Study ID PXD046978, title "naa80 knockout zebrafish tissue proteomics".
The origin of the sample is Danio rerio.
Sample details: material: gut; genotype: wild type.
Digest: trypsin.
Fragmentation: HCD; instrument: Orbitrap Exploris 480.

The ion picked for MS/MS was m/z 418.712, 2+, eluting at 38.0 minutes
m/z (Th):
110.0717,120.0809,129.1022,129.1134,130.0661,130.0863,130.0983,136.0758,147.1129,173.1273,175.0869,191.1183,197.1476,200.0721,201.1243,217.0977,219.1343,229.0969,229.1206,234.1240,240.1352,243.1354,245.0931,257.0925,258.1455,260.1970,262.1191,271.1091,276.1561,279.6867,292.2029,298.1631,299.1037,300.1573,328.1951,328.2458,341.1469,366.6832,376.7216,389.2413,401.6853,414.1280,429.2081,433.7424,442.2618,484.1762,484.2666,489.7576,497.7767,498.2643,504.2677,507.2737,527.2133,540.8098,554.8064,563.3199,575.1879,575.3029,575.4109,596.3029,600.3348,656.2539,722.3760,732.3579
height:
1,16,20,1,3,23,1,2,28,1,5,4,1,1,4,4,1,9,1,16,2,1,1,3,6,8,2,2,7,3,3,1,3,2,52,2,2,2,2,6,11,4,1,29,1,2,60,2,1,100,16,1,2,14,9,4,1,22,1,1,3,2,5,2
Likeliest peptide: NFADIEK 99%
Modified residues: none | Formula: C37H57N9O13 | Cleavages seen: 6 of 6 | Protein: Dihydrolipoyllysine-residue succinyltransferase component of 2-oxoglutarate dehydrogenase complex, mitochondrial (dlst, Q7ZVL3) | Protein positions: 344-350 | Protein's organism: Danio rerio
Assignments: 147.1129 [y1] | 276.1561 [y2] | 389.2413 [y3] | 504.2677 [y4] | 575.3029 [y5] | 722.3760 [y6] | 262.1191 [b2] | 129.1022 [y1-H2O] | 130.0863 [y1-NH3] | 258.1455 [y2-H2O] | 245.0931 [b2-NH3] | 234.1240 [a2] | 300.1573 [int. ADI] | 120.0809 [immonium F]